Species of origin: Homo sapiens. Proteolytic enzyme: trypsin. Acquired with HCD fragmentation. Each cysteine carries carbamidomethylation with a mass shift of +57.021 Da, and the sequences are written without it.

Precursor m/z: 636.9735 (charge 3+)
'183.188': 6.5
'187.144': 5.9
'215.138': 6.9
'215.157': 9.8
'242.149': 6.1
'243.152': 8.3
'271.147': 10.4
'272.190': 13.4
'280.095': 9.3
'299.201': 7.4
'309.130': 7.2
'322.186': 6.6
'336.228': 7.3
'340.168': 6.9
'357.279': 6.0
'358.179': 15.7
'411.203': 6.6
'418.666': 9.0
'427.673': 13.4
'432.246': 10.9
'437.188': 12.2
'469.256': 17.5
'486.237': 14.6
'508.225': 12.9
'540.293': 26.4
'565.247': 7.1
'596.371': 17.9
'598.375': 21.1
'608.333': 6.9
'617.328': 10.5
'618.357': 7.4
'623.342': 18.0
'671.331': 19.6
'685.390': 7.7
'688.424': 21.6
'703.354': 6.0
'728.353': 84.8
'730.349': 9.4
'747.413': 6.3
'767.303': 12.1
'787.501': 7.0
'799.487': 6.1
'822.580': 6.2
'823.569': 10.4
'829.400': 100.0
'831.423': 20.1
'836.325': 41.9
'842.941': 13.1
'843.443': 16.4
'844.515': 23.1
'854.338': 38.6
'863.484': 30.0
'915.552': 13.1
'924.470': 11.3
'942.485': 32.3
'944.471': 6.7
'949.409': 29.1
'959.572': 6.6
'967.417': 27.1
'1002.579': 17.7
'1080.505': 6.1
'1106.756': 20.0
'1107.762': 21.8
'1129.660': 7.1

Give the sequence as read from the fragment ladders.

Precursor m/z = 636.9735, charge = 3+, neutral mass = 1907.899 Da.

y fragments, read from the C-terminus, starting with one water and one proton (19.018):
y2 322.186: +303.168 = a gap that could be F + R
y3 469.256: +147.070 = F
y4 540.293: +71.037 = A
y5 671.331: +131.038 = M
y6 728.353: +57.022 = G
y7 829.400: +101.047 = T
y8 942.485: +113.085 = L/I
Between the last y ion and the whole peptide (MH+): 966.42 = a gap of unknown composition

For the b series, read from the N-terminus and start from a proton (1.007):
b ion 309.130: +308.123 = a gap of unknown composition
b ion 437.188: +128.058 = Q
b ion 508.225: +71.037 = A
b ion 565.247: +57.022 = G
b ion 767.303: +202.056 = a gap that could be D + S
b ion 854.338: +87.035 = S
b ion 967.417: +113.079 = L/I
b ion 1080.505: +113.088 = L/I

Sequence with mass gaps: [308.123]QAG[202.056]SLLTGMAF[303.168]. Each L may be isoleucine.

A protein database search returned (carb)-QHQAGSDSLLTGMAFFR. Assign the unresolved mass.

308.123: (carb)-QH, 308.123 by calculation
202.056: SD, 202.059 by calculation
303.168: FR, 303.170 by calculation
The whole peptide comes to 1907.895 Da, against 1907.899 measured.

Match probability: 99%
Annotated peaks: 187.144 int(LT-CO); 215.138 int(LT); 309.130 b2; 322.186 y2; 418.666 b8-H2O^2+; 427.673 b8^2+; 437.188 b3; 469.256 y3; 508.225 b4; 540.293 y4; 565.247 b5; 671.331 y5; 728.353 y6; 767.303 b7; 829.400 y7; 836.325 b8-H2O; 854.338 b8; 924.470 y8-H2O; 942.485 y8; 949.409 b9-H2O; 967.417 b9; 1080.505 b10